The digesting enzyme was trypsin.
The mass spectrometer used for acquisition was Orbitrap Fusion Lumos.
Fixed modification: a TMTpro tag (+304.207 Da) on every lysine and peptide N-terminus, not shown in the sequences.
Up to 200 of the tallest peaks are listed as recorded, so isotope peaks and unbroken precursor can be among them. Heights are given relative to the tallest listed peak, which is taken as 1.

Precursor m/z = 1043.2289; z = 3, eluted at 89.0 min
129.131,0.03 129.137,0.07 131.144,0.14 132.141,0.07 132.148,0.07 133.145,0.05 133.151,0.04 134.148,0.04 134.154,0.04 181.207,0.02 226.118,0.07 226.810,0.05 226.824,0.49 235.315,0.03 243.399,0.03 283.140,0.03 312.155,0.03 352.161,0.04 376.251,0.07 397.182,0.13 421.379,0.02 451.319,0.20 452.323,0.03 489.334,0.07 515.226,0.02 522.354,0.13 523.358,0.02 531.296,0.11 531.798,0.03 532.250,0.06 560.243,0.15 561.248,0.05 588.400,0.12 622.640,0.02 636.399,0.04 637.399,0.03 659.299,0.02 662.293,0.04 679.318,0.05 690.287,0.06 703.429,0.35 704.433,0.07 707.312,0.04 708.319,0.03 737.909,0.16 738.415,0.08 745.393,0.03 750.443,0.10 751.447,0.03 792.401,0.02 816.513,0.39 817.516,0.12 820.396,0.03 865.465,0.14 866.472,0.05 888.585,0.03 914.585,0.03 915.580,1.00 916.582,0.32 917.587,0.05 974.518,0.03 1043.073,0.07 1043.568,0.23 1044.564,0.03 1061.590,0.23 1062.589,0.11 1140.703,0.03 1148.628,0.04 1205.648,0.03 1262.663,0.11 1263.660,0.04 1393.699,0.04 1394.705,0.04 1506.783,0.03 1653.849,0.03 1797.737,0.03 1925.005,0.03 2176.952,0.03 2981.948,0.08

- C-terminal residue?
  K, lysine.

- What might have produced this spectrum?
  * ALVDIVPQGNYFLMGGSPVDNNAK (confidence 99%)

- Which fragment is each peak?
  451.319 y1 +K, 522.354 y2 +A, 636.399 y3 +N, 750.443 y4 +N, 865.465 y5 +D, 1061.590 y7 +PV, 531.296 y7²⁺, 1148.628 y8 +S, 1205.648 y9 +G, 1262.663 y10 +G, 1393.699 y11 +M, 1506.783 y12 +L, 1653.849 y13 +F, 376.251 b1 +A, 489.334 b2 +L, 588.400 b3 +V, 703.429 b4 +D, 816.513 b5 +I, 915.580 b6 +V, 1140.703 b8 +PQ, 745.393 y12-NH3²⁺, 226.118 PQ internal, 283.140 PQG internal, 312.155 PVD internal, 397.182 PQGN internal, 560.243 PQGNY internal, 707.312 PQGNYF internal, 129.131 tag reporter, 129.137 tag reporter, 131.144 tag reporter, 132.141 tag reporter, 132.148 tag reporter, 133.145 tag reporter, 133.151 tag reporter, 134.148 tag reporter, 134.154 tag reporter, 452.323 y1 iso1, 523.358 y2 iso1, 531.798 y7²⁺ iso1, 561.248 PQGNY internal iso1, 637.399 y3 iso1, 704.433 b4 iso1, 708.319 PQGNYF internal iso1, 751.447 y4 iso1, 817.516 b5 iso1, 866.472 y5 iso1, 916.582 b6 iso1, 917.587 b6 iso2, 1062.589 y7 iso1, 1263.660 y10 iso1, 1394.705 y11 iso1

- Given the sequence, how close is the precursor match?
  Theoretical m/z = 1043.2296, thus error = -0.6 ppm.

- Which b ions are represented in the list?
  b1, b2, b3, b4, b5, b6 and b8.

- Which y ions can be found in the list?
  y1, y2, y3, y4, y5, y7, y8, y9, y10, y11, y12 and y13.

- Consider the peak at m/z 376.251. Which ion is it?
  At m/z 376.251: b1, corresponding to the first residue (A), charge 1+.